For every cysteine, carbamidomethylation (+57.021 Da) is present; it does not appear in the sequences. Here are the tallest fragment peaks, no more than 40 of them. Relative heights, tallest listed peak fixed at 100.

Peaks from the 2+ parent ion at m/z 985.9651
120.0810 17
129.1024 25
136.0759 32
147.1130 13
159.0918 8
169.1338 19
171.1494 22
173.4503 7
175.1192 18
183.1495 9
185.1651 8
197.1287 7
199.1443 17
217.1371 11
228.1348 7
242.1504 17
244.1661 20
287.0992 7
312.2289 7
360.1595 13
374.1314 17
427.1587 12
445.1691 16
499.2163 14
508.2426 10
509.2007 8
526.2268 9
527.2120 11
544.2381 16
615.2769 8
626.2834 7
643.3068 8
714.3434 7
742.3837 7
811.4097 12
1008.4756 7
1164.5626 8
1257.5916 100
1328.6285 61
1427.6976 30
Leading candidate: ASGNDVVAPYADRFPGSTF (90%)
Modifications: none
Elemental formula: C88H127N23O29
Calculated monoisotopic mass: 1969.9170 Da
Explained intensity: 61%
Cleavages seen: 5 of 18
Peptide ends: one end was not made by the enzyme
Stretches of unproven order: A1-D5, P9-F14, P15-F19
Fragment annotation: 120.0810 -> imm(F); 136.0759 -> imm(Y); 171.1494 -> internal VV-CO; 199.1443 -> internal VV; 287.0992 -> internal GND; 374.1314 -> internal SGND; 427.1587 -> b5-H2O; 445.1691 -> b5; 508.2426 -> y5; 526.2268 -> b6-H2O; 527.2120 -> b6-NH3; 544.2381 -> b6; 626.2834 -> b7-NH3; 643.3068 -> b7; 714.3434 -> b8; 1257.5916 -> y11; 1328.6285 -> y12; 1427.6976 -> y13

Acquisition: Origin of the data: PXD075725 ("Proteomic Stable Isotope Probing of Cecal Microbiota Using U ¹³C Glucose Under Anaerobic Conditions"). Experimental condition: organism: mouse cecal microbiota; treatment: 100% U-13C glucose labelling; medium: deoxygenated M9 medium with 0.3 g/L sodium thioglycolate; setting: anaerobic incubation. The digesting enzyme was trypsin. These are HCD spectra acquired on Orbitrap Fusion Lumos.